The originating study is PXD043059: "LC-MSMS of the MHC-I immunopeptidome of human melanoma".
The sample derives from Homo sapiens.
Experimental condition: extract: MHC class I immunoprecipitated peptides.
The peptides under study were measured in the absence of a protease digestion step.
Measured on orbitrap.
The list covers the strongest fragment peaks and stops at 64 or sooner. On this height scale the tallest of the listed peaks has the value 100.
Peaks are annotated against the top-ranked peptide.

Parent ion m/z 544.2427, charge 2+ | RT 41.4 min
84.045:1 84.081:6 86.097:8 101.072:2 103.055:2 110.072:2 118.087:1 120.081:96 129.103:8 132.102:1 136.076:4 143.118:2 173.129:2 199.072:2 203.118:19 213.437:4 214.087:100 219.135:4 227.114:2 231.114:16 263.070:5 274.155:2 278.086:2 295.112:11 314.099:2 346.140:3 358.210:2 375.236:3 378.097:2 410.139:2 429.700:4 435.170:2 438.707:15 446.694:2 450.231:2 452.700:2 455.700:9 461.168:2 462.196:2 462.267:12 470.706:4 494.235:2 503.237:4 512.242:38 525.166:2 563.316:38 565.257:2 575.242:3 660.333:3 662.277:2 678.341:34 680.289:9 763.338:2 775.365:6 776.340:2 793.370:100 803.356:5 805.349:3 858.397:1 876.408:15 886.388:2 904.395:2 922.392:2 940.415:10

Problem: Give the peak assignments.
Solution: 132.102 [y1 +I], 219.135 [y2 +S], 375.236 [y3 +R], 462.267 [y4 +S], 563.316 [y5 +T], 678.341 [y6 +D], 793.370 [y7 +D], 470.706 [y8^2 +M(+15.99)], 295.112 [b2 +FM(+15.99)], 410.139 [b3 +D], 525.166 [b4 +D], 358.210 [y3-NH3], 660.333 [y6-H2O], 775.365 [y7-H2O], 776.340 [y7-NH3], 876.408 [y8-CH4SO], 922.392 [y8-H2O], 438.707 [y8-CH4SO^2], 462.196 [y8-NH3^2], 231.114 [b2-CH4SO], 346.140 [b3-CH4SO], 461.168 [b4-CH4SO], 805.349 [b7-CH4SO], 512.242 [p-CH4SO^2], 263.070 [int. M(+15.99)D], 378.097 [int. M(+15.99)DD], 86.097 [immonium L/I], 120.081 [immonium F]

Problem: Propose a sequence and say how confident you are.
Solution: FM(+15.99)DDTSRSI
Est. probability: 99%

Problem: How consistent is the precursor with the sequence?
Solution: Against the calculated m/z of 544.2399, the error is +5.2 ppm.